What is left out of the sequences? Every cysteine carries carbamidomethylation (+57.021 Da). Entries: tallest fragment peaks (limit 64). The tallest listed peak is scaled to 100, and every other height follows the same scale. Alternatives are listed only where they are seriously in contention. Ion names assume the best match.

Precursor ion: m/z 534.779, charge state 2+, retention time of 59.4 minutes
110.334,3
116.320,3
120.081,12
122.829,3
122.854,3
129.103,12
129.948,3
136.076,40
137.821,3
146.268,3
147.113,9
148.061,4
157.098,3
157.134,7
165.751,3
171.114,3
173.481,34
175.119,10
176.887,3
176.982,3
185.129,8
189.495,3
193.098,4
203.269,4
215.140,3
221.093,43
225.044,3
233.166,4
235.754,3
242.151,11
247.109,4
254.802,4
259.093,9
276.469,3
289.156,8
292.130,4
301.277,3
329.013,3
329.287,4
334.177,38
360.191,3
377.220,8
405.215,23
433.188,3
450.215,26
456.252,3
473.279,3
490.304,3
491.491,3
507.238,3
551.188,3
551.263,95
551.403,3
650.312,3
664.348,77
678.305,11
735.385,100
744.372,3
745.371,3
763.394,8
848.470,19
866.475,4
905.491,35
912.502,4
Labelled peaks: 175.12 = y1; 450.22 = y4; 551.26 = y5; 664.35 = y6; 735.39 = y7; 848.47 = y8; 905.49 = y9; 221.09 = b2; 334.18 = b3; 405.22 = b4; 433.19 = y4-17; 193.10 = a2; 377.22 = a4; 157.13 = int LA-28; 171.11 = int GL; 185.13 = int LA; 215.14 = int IT; 242.15 = int GLA; 136.08 = immonium Y
Match: YGLAITGMSR (confidence 0.99)
PTMs: none | Chemical formula: C46H77N13O14S | Theoretical neutral mass: 1067.5434 Da | Explained intensity: 72% | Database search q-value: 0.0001 | Protein match: Reductase, transmembrane subunit, putative (DVU_1286, Q72CJ7) | Location: 36-45 | Protein's organism: Nitratidesulfovibrio vulgaris | Residues the ladder does not order: G7-S9

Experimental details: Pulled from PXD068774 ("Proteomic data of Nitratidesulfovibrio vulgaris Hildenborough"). Sample source (organism): Nitratidesulfovibrio vulgaris str. Hildenborough. Recorded for this sample: strain: Hildenborough DSM 644; material: whole cell pellet; treatment: no sulfamethoxazole; dose: 0 µM; medium: hydrogen, acetate, sulfate; time: day 31, late stationary phase; extract: tryptic digest of crude extract. Protease for the digest: trypsin. Precursors were fragmented using HCD; instrument: Orbitrap Fusion.